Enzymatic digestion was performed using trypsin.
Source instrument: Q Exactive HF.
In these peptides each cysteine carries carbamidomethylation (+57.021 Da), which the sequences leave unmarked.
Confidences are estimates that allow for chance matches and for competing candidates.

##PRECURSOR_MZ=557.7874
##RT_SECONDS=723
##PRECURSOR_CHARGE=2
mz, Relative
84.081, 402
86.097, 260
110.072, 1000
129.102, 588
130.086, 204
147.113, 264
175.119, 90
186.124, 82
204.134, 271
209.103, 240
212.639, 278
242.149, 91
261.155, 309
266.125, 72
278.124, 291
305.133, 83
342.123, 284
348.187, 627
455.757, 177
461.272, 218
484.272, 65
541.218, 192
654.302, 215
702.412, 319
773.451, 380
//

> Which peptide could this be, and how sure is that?
M(+15.99)GHAGAIISGGK - near certain, 99%

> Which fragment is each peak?
147.113 (y1), 204.134 (y2), 261.155 (y3), 348.187 (y4), 461.272 (y5), 702.412 (y8), 773.451 (y9), 455.757 (y10++), 484.272 (y11++), 342.123 (b3), 541.218 (b6), 654.302 (b7), 129.102 (y1-H2O), 130.086 (y1-NH3), 186.124 (y2-H2O), 278.124 (b3-CH4SO), 209.103 (internal HA), 242.149 (internal GAI), 266.125 (internal GHA), 84.081 (immonium K-NH3), 86.097 (immonium L/I), 110.072 (immonium H)

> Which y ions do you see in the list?
y1, y2, y3, y4, y5, y8, y9, y10 and y11.